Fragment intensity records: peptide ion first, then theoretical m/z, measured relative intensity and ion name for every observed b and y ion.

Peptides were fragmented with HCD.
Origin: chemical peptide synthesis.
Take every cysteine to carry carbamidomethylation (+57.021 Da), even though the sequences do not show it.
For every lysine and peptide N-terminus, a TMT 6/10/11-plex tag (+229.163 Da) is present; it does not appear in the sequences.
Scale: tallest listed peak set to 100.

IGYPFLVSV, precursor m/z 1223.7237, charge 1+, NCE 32
```
205.12 [2] [y2]
343.25 [24] [b1]
400.28 [41] [b2]
563.34 [100] [b3]
660.39 [6] [b4]
661.39 [8] [y6]
807.46 [40] [b5]
824.46 [1] [y7]
920.54 [46] [b6]
1019.61 [25] [b7]
1106.64 [7] [b8]
```

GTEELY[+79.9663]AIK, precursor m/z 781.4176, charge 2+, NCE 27
```
287.19 [13] [b1]
376.28 [100] [y1]
388.24 [11] [b2]
489.36 [17] [y2]
517.28 [40] [b3]
560.40 [9] [y3]
646.32 [38] [b4]
759.41 [44] [b5]
803.43 [21] [y4]
916.51 [21] [y5]
1002.44 [11] [b6]
1045.55 [7] [y6]
1073.48 [19] [b7]
1186.56 [42] [b8]
```

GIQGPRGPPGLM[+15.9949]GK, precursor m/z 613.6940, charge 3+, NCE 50
```
287.19 [95] [b1]
376.28 [30] [y1]
400.28 [96] [b2]
419.76 [27] [b6^2]
433.30 [65] [y2]
448.27 [12] [b7^2]
496.80 [6] [b8^2]
528.33 [100] [b3]
545.32 [10] [b9^2]
573.83 [11] [b10^2]
580.33 [4] [y3]
585.36 [98] [b4]
630.37 [7] [b11^2]
682.41 [16] [b5]
838.51 [8] [b6]
847.49 [2] [y6]
895.53 [2] [b7]
1089.64 [3] [b9]
1146.66 [4] [b10]
```

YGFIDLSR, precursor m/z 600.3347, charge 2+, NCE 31
```
175.12 [22] [y1]
262.15 [3] [y2]
375.24 [89] [y3]
393.23 [10] [b1]
450.26 [4] [b2]
490.26 [3] [y4]
597.32 [15] [b3]
603.35 [3] [y5]
710.41 [10] [b4]
750.41 [2] [y6]
807.44 [15] [y7]
825.43 [100] [b5]
938.52 [12] [b6]
1025.55 [12] [b7]
```

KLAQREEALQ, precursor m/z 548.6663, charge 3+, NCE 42
```
147.08 [100] [y1]
260.16 [17] [y2]
294.22 [22] [b1^2]
350.76 [16] [b2^2]
386.28 [21] [b3^2]
450.31 [22] [b4^2]
528.36 [7] [b5^2]
587.43 [6] [b1]
592.88 [7] [b6^2]
657.40 [81] [b7^2]
692.92 [35] [b8^2]
749.46 [6] [b9^2]
771.55 [2] [b3]
873.44 [2] [y7]
899.61 [1] [b4]
944.48 [7] [y8]
1057.56 [8] [y9]
1313.79 [4] [b7]
```

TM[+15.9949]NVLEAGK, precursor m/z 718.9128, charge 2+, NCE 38
```
331.22 [57] [b1]
376.28 [57] [y1]
433.30 [68] [y2]
478.25 [13] [b2]
504.33 [100] [y3]
592.30 [13] [b3]
633.38 [65] [y4]
691.36 [17] [b4]
746.46 [71] [y5]
804.45 [11] [b5]
845.53 [18] [y6]
933.49 [11] [b6]
959.57 [21] [y7]
1004.53 [3] [b7]
1061.55 [5] [b8]
```

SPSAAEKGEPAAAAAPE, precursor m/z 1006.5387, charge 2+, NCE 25
```
245.11 [7] [y2]
316.15 [1] [y3]
317.20 [3] [b1]
658.37 [4] [b9^2]
697.35 [3] [y8]
742.41 [2] [b11^2]
772.40 [1] [b6]
777.93 [6] [b12^2]
813.45 [11] [b13^2]
848.44 [3] [y16^2]
848.97 [26] [b14^2]
884.49 [100] [b15^2]
933.01 [1] [b16^2]
1315.73 [2] [b9]
```

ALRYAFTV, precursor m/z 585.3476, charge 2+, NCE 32
```
118.09 [12] [y1]
219.13 [76] [y2]
301.21 [17] [b1]
366.20 [10] [y3]
367.23 [13] [b4^2]
402.75 [27] [b5^2]
414.29 [9] [b2]
476.28 [57] [b6^2]
526.81 [100] [b7^2]
570.39 [9] [b3]
756.40 [5] [y6]
804.49 [10] [b5]
869.49 [16] [y7]
951.56 [16] [b6]
```

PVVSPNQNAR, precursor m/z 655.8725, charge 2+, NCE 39
```
175.12 [100] [y1]
360.20 [9] [y3]
426.29 [97] [b2]
525.36 [87] [b3]
612.39 [96] [b4]
699.35 [37] [y6]
786.39 [57] [y7]
823.49 [26] [b6]
885.45 [58] [y8]
984.52 [28] [y9]
```

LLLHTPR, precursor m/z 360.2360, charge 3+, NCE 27
```
175.12 [35] [y1]
187.11 [1] [y3^2]
255.64 [93] [y4^2]
272.17 [63] [y2]
312.18 [5] [y5^2]
343.25 [59] [b1]
353.74 [30] [b4^2]
368.73 [3] [y6^2]
373.22 [83] [y3]
404.27 [12] [b5^2]
452.79 [4] [b6^2]
456.34 [100] [b2]
510.28 [32] [y4]
569.42 [67] [b3]
623.36 [3] [y5]
```